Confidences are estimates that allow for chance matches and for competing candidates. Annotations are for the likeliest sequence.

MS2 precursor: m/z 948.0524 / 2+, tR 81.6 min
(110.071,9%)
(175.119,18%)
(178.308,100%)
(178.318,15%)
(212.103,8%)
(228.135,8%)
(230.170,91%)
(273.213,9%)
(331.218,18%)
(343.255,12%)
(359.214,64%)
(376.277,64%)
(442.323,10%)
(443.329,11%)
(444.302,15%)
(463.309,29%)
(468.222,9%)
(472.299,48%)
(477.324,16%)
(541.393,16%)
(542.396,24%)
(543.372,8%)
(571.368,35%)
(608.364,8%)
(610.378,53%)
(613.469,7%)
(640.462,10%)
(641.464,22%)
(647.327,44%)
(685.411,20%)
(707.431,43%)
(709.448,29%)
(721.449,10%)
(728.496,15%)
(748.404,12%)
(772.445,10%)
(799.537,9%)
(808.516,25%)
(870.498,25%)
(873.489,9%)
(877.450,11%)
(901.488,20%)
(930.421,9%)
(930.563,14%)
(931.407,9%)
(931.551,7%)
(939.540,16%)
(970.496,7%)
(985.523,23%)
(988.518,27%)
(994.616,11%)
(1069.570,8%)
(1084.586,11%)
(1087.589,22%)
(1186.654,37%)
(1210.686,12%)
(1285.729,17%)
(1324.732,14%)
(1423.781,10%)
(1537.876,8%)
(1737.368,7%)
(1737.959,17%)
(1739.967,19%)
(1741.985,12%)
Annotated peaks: y1 +K[+229.1629] = 376.277; y2 +S = 463.309; y3 +F = 610.378; y4 +V = 709.448; y5 +V = 808.516; y7 +SV = 994.616; y9 +SE = 1210.686; y10 +N = 1324.732; b1 +[+229.1629]-E = 359.214; b2 +I = 472.299; b3 +V = 571.368; b4 +N = 685.411; b5 +S = 772.445; b6 +E = 901.488; b7 +S = 988.518; b8 +V = 1087.589; b9 +V = 1186.654; b10 +V = 1285.729; b8-18 = 1069.570; a1 = 331.218; a2 = 444.302; a3 = 543.372; a6 = 873.489; p-17^2 = 939.540; intact tag = 230.170
Proposed peptide: [+229.1629]-EIVNSESVVVFSK[+229.1629]
Confidence: very strong, 99%
Chemical formula: C80[13C]8H145N17[15N]2O26; Monoisotopic mass: 1894.0817 Da; Precursor error: +4.5 ppm; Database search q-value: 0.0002; Protein's organism: Arabidopsis thaliana; Measured neutral mass: 1894.090 Da; Stretches of unproven order: none

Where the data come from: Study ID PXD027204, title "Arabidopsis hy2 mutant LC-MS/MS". Source species: Arabidopsis thaliana. The enzyme used for digestion was trypsin. MS instrument: Orbitrap Fusion Lumos | fragmentation: HCD.